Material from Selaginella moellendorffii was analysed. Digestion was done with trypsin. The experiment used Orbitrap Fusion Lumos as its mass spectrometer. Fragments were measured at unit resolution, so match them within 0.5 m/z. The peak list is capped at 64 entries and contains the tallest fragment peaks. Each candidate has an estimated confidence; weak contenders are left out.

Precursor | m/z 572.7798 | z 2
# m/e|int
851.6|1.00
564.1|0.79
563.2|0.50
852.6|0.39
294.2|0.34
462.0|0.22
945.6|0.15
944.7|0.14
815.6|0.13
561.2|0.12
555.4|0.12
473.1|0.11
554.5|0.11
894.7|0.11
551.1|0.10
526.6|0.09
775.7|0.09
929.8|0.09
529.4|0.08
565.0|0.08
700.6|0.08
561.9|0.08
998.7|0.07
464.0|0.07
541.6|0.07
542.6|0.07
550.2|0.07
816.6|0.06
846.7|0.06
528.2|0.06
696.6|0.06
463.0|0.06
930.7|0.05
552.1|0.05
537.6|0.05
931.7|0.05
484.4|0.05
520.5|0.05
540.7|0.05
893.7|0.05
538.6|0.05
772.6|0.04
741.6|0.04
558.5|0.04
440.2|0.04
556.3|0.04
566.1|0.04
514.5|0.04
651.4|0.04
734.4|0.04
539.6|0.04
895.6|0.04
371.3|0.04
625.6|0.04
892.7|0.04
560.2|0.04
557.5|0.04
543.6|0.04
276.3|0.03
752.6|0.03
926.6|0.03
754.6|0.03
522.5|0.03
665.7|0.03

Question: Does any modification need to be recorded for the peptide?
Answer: No, none.

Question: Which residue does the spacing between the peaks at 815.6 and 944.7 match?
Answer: Observed difference: 129.1. Matching residue: glutamate (E). Residue mass: 129.0.

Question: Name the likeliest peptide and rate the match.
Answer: SLEDKYDFK (98%)

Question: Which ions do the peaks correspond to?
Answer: 294.2 = y2, 700.6 = y5, 815.6 = y6, 944.7 = y7, 473.1 = y7^2, 529.4 = y8^2, 851.6 = b7, 998.7 = b8, 554.5 = y4-H2O, 926.6 = y7-H2O, 555.4 = b5-H2O or y4-NH3, 564.1 = precursor-H2O^2, 816.6 = y6 iso1, 852.6 = b7 iso1